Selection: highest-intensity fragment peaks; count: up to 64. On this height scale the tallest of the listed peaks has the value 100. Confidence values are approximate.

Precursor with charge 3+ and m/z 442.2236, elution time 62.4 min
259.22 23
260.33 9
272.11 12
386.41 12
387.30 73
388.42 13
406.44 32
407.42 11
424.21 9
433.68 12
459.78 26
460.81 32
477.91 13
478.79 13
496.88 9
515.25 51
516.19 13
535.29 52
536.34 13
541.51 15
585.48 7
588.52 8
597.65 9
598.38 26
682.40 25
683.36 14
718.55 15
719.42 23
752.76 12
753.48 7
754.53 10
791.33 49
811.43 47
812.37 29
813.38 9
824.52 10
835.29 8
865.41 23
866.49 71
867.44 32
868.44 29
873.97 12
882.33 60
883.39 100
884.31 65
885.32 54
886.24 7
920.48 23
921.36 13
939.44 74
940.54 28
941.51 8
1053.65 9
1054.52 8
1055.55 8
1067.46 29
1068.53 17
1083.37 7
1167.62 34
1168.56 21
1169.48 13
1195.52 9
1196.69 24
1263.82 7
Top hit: IQQKM(+15.99)EEFQK
How sure: tentative, 60%
Other candidates: IQQM(+15.99)KEEFQK (doubtful, 15%); something else (doubtful, 25%)
Neutral mass: 1323.649 Da
Peak annotations, assuming the first: z4 at 535.29 | z6 at 811.43 | z7 at 939.44 | c3 at 387.30 | c4 at 515.25 | c6 at 791.33 | c7 at 920.48 | c7^2 at 460.81 | z2 or c2 at 259.22 | z3 or z6^2 at 406.44 | z9^2 or c9^2 at 598.38 | c8 or z8 at 1067.46 | c9 or z9 at 1195.52

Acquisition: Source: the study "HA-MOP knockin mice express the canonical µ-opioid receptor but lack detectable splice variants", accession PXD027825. Species: Mus musculus. Conditions of this sample: material: brain HA immunoprecipitate, HA-MOP gel band; genotype: HA-MOP knock-in (HA-tagged Oprm1); treatment: morphine; dose: 30 mg/kg i.p; time: 30 min; extract: anti-HA immunoprecipitation, in-gel tryptic digest. Proteolysis was carried out with trypsin. Run on LTQ Orbitrap Velos, fragmented with ETD. The fragment scans are low resolution (about ±0.5 m/z).